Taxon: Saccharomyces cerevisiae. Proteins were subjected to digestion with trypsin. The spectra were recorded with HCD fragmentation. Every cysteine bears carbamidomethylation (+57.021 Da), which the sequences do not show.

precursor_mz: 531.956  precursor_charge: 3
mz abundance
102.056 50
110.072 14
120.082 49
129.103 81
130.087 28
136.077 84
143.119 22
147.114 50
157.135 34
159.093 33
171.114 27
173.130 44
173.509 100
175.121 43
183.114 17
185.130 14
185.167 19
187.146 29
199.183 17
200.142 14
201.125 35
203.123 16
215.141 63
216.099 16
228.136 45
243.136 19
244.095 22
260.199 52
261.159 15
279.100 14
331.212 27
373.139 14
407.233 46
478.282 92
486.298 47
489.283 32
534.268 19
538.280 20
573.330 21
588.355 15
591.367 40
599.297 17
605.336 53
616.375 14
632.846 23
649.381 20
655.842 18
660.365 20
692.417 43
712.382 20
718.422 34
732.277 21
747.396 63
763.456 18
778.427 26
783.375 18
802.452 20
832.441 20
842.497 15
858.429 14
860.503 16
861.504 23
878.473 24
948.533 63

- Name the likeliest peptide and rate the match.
  KTFIDLESSSPELK
Match probability: 0.99

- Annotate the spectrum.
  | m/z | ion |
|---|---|
| 147.114 | y1 |
| 260.199 | y2 |
| 486.298 | y4 |
| 573.330 | y5 |
| 660.365 | y6 |
| 747.396 | y7 |
| 605.336 | b5 |
| 718.422 | b6 |
| 129.103 | y1-H2O |
| 130.087 | y1-NH3 |
| 858.429 | y8-H2O |
| 102.056 | imm(E) |
| 120.082 | imm(F) |

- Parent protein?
  Small ribosomal subunit protein eS7B (RPS7B, P48164), residues 22 to 35.

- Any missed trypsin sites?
  Missed sites: 1, after K1.